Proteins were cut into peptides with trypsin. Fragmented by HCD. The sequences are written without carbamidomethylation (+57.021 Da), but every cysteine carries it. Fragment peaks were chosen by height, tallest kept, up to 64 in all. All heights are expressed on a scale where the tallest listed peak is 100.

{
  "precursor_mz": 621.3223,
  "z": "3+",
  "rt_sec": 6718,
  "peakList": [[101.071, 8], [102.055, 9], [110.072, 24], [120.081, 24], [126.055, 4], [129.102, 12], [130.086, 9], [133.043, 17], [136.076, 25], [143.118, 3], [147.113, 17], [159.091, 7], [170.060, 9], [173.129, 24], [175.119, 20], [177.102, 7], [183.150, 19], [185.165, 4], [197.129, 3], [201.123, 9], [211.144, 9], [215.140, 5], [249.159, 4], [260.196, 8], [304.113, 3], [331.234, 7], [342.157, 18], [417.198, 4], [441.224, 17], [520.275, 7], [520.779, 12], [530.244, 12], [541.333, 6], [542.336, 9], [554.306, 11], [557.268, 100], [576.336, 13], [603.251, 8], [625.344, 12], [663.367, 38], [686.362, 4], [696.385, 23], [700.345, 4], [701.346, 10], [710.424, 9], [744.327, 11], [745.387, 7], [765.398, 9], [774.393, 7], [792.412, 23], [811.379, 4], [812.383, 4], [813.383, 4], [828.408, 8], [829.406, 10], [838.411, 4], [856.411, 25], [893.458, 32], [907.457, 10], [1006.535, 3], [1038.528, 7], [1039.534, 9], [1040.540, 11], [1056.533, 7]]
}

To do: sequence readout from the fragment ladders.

A precursor at m/z 621.3223 with charge 3+ means a neutral mass of 1860.945 Da.

y series from the C-terminal end, starting value H2O + H+ (19.018):
y1 147.113: +128.095 = K
y2 260.196: +113.083 = L/I
y3 331.234: +71.038 = A
y(n) 576.336: +245.102 = a gap consistent with M + N
y(n) 663.367: +87.031 = S
y(n) 792.412: +129.045 = E
y(n) 893.458: +101.046 = T
y(n) 1006.535: +113.077 = L/I
Spacing between the final y ion and MH+: 855.42 = a gap of unknown composition

Reading from the N-terminal end, the b series starts at a proton (1.007):
b(n) 342.157: +341.150 = a gap of unknown composition
b(n) 441.224: +99.067 = V
b(n) 554.306: +113.082 = L/I
b(n) 625.344: +71.038 = A
b(n) 696.385: +71.041 = A
b(n) 856.411: +160.026 = C(+57.02)

Partial sequence: [341.150 Da]VLAACLTES[245.102 Da]ALK. Each L may be isoleucine.

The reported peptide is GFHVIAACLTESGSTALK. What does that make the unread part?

GFH accounts for the 341.150 gap (calc. 341.149).
GST accounts for the 245.102 gap (calc. 245.101).
The whole peptide comes to 1860.940 Da, against 1860.945 measured.

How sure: high
Explained peaks:
m/z 102.055: imm E
m/z 110.072: imm H
m/z 120.081: imm F
m/z 129.102: y1-H2O
m/z 130.086: y1-NH3
m/z 133.043: imm C(cam)
m/z 147.113: y1
m/z 177.102: a2
m/z 197.129: LT-H2O internal
m/z 215.140: LT internal
m/z 260.196: y2
m/z 331.234: y3
m/z 342.157: b3
m/z 441.224: b4
m/z 554.306: b5
m/z 576.336: y6
m/z 625.344: b6
m/z 663.367: y7
m/z 696.385: b7
m/z 774.393: y8-H2O
m/z 792.412: y8
m/z 838.411: b8-H2O
m/z 856.411: b8
m/z 893.458: y9
m/z 1006.535: y10